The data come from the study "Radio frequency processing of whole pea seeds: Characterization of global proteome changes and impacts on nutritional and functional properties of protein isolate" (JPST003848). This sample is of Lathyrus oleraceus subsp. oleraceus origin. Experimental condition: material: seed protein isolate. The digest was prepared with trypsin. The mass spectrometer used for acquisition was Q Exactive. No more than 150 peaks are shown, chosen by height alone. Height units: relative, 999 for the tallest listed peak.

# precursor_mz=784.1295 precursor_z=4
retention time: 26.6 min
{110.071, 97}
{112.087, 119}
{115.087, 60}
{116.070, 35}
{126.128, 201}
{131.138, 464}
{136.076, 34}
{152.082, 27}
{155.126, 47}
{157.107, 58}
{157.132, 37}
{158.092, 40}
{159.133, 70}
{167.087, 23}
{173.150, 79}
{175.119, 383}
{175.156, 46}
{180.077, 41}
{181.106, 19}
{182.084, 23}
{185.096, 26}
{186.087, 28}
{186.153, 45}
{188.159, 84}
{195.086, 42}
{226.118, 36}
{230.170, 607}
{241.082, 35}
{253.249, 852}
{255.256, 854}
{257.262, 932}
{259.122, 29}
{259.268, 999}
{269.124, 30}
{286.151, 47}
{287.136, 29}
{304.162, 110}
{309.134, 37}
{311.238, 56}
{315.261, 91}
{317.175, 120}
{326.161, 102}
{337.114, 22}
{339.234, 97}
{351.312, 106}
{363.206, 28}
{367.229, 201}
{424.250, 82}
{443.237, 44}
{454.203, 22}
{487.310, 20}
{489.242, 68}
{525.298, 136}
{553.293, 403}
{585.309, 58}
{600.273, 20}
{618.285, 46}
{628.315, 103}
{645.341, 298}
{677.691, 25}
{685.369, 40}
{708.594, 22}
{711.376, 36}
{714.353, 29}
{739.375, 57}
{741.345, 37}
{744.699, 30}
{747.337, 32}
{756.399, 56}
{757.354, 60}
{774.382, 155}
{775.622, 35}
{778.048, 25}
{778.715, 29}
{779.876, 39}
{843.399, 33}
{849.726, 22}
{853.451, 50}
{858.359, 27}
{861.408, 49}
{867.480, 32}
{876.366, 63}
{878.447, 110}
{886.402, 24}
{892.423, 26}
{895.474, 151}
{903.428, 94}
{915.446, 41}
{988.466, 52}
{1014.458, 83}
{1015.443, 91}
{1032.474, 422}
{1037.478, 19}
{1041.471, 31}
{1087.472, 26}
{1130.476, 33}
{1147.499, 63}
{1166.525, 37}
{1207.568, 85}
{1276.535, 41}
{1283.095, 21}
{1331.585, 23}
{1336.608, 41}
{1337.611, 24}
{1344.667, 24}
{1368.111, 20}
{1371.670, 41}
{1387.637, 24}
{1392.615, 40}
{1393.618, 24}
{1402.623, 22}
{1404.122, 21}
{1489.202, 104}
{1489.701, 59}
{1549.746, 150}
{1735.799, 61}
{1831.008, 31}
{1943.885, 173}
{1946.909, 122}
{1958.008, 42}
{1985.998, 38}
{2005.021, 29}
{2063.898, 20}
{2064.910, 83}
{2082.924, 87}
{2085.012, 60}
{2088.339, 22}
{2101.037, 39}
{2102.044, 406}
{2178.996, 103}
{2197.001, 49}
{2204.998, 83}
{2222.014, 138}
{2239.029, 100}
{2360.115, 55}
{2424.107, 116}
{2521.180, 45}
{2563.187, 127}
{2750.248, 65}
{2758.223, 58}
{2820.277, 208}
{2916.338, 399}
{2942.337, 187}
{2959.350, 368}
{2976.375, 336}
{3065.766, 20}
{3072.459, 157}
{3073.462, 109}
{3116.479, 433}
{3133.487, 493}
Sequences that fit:
* (tmt)-HGEWRPSYEK(tmt)EEDEEEGQRER, 99%
Formula: C127[13C]8H203N37[15N]2O47
Calculated monoisotopic mass: 3132.4903 Da
Precursor error: -0.4 ppm
Share of listed intensity explained: 40%
Residues whose order the peaks leave open: P6-E9, K10-E11, G17-R19
Peak labels:
230.170,cleaved tag
3133.487,p
131.138,reporter ion
1032.474,y8
2102.044,b13
553.293,b3
175.119,y1
645.341,y5
367.229,b1
126.128,reporter ion
2942.337,b20-NH3
774.382,y6
895.474,b5
2222.014,y16-NH3
525.298,a3
2563.187,y18-H2O
112.087,imm. R-NH3
304.162,y2
878.447,b5-NH3
628.315,y5-NH3
2239.029,y16
110.071,imm. H
339.234,a1
903.428,y7
1015.443,y8-NH3
1014.458,y8-H2O
424.250,b2
2750.248,y20-NH3
1147.499,y9
2085.012,b13-NH3
757.354,y6-NH3
157.107,y1-H2O
739.375,b4
2360.115,b15
286.151,y2-H2O
443.237,y3-NH3
1371.670,b9
1276.535,y10
158.092,y1-NH3
779.876,p-NH3^4
711.376,a4
136.076,imm. Y
1130.476,y9-NH3
867.480,a5
287.136,y2-NH3
886.402,y7-NH3